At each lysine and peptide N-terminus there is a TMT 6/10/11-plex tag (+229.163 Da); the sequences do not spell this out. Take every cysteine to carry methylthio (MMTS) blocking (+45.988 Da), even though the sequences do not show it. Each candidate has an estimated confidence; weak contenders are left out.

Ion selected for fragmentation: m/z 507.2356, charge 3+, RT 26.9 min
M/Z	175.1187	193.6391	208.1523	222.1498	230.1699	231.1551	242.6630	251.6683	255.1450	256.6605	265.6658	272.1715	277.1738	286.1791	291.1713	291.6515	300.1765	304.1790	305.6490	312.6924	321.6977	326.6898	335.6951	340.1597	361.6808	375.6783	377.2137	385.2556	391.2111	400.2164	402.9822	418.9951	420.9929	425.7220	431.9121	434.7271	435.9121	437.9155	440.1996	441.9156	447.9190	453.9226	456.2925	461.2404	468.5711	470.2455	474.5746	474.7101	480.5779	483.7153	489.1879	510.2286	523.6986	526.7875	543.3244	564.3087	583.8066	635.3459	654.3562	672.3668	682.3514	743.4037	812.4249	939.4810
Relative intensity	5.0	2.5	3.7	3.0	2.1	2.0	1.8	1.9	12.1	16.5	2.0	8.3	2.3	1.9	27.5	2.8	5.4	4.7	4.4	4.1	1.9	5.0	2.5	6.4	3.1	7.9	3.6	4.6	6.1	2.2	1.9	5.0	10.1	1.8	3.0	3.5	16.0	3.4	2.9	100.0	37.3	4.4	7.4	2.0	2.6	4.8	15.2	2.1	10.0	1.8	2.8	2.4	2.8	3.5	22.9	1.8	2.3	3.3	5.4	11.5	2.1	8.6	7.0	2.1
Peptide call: RGS[Phospho]S[Phospho]AESALPR [99%]
Calculated monoisotopic mass: 1518.6796 Da; Intensity explained: 34%; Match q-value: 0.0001; Protein's organism: Mus musculus; Observed mass: 1518.685 Da; Order not shown by the fragments: none
Peak identities: [(175.1187, "y1"), (193.6391, "b1++"), (222.1498, "b2++"), (230.1699, "tag ion"), (255.1450, "y2-NH3"), (256.6605, "b3-H3PO4++"), (272.1715, "y2"), (305.6490, "b3++"), (340.1597, "b4-H3PO4++"), (375.6783, "b5-H3PO4++"), (385.2556, "y3"), (440.1996, "b6-H3PO4++"), (456.2925, "y4"), (474.5746, "prec-H3PO4+++"), (483.7153, "b7-H3PO4++"), (489.1879, "b6++"), (523.6986, "b7-H2O++"), (543.3244, "y5"), (654.3562, "y6-H2O"), (672.3668, "y6"), (743.4037, "y7"), (812.4249, "y8-H3PO4")]

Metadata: Species of origin: Mus musculus. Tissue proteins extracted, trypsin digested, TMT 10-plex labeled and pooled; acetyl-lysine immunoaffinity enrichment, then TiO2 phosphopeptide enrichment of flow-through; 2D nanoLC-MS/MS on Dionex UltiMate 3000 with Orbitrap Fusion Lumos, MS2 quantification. Experimental condition: strain: C57BL/6J; material: quadriceps muscle; extract: TiO2 phosphopeptide enrichment (acetyl-lysine flow-through); sex: male; mixed groups: young, aged, aged + Corylin, pooled reference. Peptides were produced with trypsin as the protease. The instrument used was Orbitrap Fusion Lumos.